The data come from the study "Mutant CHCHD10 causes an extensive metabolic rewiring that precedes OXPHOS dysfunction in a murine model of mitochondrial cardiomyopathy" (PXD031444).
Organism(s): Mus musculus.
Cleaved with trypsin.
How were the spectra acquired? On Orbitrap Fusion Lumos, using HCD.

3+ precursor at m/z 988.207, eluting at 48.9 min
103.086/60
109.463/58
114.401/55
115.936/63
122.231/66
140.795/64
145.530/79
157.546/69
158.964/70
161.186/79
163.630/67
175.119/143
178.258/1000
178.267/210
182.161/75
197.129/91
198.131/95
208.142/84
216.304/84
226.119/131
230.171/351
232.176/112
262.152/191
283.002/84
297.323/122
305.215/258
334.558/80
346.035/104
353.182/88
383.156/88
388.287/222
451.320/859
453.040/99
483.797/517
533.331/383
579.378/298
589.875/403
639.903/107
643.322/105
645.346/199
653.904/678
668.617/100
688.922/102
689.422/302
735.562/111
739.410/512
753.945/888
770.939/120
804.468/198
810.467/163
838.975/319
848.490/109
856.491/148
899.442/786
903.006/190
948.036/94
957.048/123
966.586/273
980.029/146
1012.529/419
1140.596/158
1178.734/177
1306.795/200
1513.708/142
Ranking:
  (+304.21)-NK(+304.21)DVLQAETSQQLC(+57.02)C(+57.02)QK(+304.21) (99%)
Monoisotopic mass: 2961.5834 Da
Intensity explained: 57%
Cleavages seen: 13 of 16
Protein: Sorting nexin-6 (Snx6, Q6P8X1)
Protein positions: 334-350
Protein's organism: Mus musculus
Annotated peaks:
b8²⁺ 753.945
y1 451.320
y4 899.442
b6²⁺ 653.904
b3²⁺ 483.797
y3 739.410
y5 1012.529
b5²⁺ 589.875
b4²⁺ 533.331
b10-H2O²⁺ 838.975
b7²⁺ 689.422
y2 579.378
b3 966.586
whole tag 305.215
b6 1306.795
b9²⁺ 804.468
b11-H2O²⁺ 903.006
b5 1178.734
y6 1140.596